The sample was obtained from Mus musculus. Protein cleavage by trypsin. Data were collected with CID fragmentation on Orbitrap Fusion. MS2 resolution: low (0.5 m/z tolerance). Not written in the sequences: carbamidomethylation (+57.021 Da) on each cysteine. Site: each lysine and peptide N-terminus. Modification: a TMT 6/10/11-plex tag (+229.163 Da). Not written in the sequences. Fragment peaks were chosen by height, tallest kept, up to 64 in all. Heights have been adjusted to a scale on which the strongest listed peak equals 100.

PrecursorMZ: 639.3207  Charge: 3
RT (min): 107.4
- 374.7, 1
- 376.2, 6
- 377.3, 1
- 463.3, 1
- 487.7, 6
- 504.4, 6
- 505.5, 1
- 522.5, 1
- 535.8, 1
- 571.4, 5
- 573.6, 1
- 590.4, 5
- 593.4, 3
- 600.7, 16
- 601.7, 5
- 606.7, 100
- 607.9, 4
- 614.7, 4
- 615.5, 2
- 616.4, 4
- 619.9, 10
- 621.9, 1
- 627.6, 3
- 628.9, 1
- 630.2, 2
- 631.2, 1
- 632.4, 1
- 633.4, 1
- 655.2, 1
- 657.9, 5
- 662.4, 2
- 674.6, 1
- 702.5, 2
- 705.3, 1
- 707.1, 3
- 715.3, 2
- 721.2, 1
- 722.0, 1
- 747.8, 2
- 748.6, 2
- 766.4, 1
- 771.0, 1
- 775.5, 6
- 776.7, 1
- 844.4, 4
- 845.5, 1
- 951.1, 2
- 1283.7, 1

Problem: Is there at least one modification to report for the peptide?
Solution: Yes, the peptide bears phosphorylation on S6.

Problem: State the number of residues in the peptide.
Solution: Length: 12 residues.

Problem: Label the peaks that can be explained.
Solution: y1 at 376.2; y2 at 504.4; y6²⁺ at 487.7; y7²⁺ at 571.4; b5 at 775.5; b10²⁺ at 707.1; y3-NH3 at 616.4; b6-H3PO4 at 844.4; b9-H3PO4²⁺ at 593.4; b10-H3PO4²⁺ at 657.9; prec-H3PO4³⁺ at 606.7; y1 iso1 at 377.3; y2 iso1 at 505.5; b5 iso1 at 776.7; b6-H3PO4 iso1 at 845.5

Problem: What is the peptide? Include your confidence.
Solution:
- TVTMIS[Phospho]PEDEQK 0.99

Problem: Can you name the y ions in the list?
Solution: y1, y2, y6 and y7.

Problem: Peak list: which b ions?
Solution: b5 and b10.

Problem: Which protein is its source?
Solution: Uncharacterized protein KIAA0513 (Kiaa0513, Q8R0A7), residues 270 to 281 (other genes whose proteins hold it: 1).